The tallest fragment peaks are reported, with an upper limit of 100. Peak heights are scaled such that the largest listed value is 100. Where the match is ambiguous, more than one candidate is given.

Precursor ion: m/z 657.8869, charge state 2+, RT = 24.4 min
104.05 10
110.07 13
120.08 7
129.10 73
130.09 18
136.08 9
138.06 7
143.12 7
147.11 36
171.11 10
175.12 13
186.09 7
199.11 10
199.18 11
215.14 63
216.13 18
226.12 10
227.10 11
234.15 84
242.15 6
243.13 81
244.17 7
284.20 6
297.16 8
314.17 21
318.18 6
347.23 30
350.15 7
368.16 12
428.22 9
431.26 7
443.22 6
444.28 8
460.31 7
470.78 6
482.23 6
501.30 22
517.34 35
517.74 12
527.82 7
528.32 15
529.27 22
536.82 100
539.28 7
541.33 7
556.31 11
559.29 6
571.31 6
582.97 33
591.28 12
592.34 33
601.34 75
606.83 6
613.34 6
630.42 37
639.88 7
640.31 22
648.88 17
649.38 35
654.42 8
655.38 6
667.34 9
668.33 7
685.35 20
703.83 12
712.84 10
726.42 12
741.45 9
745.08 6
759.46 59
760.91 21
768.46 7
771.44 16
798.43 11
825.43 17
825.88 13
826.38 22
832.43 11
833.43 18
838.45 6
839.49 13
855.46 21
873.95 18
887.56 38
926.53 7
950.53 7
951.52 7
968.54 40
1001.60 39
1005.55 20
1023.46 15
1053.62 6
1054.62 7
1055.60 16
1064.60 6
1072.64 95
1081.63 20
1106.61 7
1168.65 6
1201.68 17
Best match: IEANKELGLLSK (99%)
Mods: none; Calculated monoisotopic mass: 1313.7555 Da; Bond coverage: 11 of 11; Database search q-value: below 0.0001; Species: Cellulophaga lytica; Precursor neutral mass: 1313.759 Da; Residues whose order the peaks leave open: none
Ions assigned:
m/z 129.10: y(1)-H2O
m/z 130.09: y(1)-NH3
m/z 143.12: int(LG-CO)
m/z 147.11: y(1)
m/z 171.11: int(LG)
m/z 186.09: int(AN)
m/z 215.14: a(2)
m/z 216.13: y(2)-H2O
m/z 234.15: y(2)
m/z 243.13: b(2)
m/z 284.20: int(LGL)
m/z 314.17: b(3)
m/z 347.23: y(3)
m/z 443.22: int(EANK)
m/z 444.28: y(8)++
m/z 460.31: y(4)
m/z 501.30: y(9)++
m/z 517.34: y(5)
m/z 527.82: y(10)-H2O++
m/z 528.32: a(5)
m/z 536.82: y(10)++
m/z 539.28: b(5)-NH3
m/z 556.31: b(5)
m/z 592.34: y(11)-H2O++
m/z 601.34: y(11)++
m/z 630.42: y(6)
m/z 648.88: precursor-H2O++
m/z 649.38: precursor-NH3++
m/z 667.34: b(6)-H2O
m/z 668.33: b(6)-NH3
m/z 685.35: b(6)
m/z 741.45: y(7)-H2O
m/z 759.46: y(7)
m/z 798.43: b(7)
m/z 855.46: b(8)
m/z 887.56: y(8)
m/z 950.53: b(9)-H2O
m/z 951.52: b(9)-NH3
m/z 968.54: b(9)
m/z 1001.60: y(9)
m/z 1054.62: y(10)-H2O
m/z 1064.60: b(10)-NH3
m/z 1072.64: y(10)
m/z 1081.63: b(10)
m/z 1168.65: b(11)
m/z 1201.68: y(11)

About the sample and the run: Species in the dataset: Cellulophaga lytica and Pseudosulfitobacter pseudonitzschiae. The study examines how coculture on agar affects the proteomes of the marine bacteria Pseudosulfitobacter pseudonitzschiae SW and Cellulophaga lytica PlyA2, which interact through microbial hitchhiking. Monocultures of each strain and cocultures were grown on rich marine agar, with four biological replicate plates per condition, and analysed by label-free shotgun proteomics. Experimental condition: material: cells from agar colonies; medium: RMAR agar (1.2% agar). Proteolysis: trypsin. The measurements used Orbitrap Exploris 480 as the mass spectrometer and HCD for fragmentation.